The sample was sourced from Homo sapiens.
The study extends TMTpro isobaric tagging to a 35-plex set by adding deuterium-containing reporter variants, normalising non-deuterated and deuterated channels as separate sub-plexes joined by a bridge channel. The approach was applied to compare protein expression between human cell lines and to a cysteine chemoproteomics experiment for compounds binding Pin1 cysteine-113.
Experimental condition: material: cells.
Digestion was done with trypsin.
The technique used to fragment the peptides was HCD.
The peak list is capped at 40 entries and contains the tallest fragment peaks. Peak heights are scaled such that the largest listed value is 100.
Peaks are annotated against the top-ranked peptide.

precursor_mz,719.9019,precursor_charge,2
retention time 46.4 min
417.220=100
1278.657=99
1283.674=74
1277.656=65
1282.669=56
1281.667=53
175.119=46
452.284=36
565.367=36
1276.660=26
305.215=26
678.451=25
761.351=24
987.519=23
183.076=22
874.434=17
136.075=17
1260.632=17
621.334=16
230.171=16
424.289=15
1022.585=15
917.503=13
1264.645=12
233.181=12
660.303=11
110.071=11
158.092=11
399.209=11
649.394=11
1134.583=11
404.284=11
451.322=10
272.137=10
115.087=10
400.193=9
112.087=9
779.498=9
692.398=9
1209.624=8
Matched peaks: {"y3+": 417.220, "y1+": 175.119, "b1+": 452.284, "b2+": 565.367, "cleaved tag": 305.215, "b3+": 678.451, "y7+": 761.351, "y9+": 987.519, "y8+": 874.434, "a1+": 424.289, "b7+": 1022.585, "y6+": 660.303, "y1-NH3+": 158.092, "y3-H2O+": 399.209, "y2-NH3+": 272.137, "y3-NH3+": 400.193, "R-NH3 immonium": 112.087, "b4+": 779.498}
Top hit: [TMTpro]-FLITGADQNR
Confidence in the match: near certain
Modified residues: a TMTpro tag on the N-terminus; Intensity explained: 43%; Cleavages seen: 6 of 9; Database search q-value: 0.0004; Organism: Homo sapiens; Observed mass: 1437.789 Da; Order not shown by the fragments: G5-D7, Q8-N9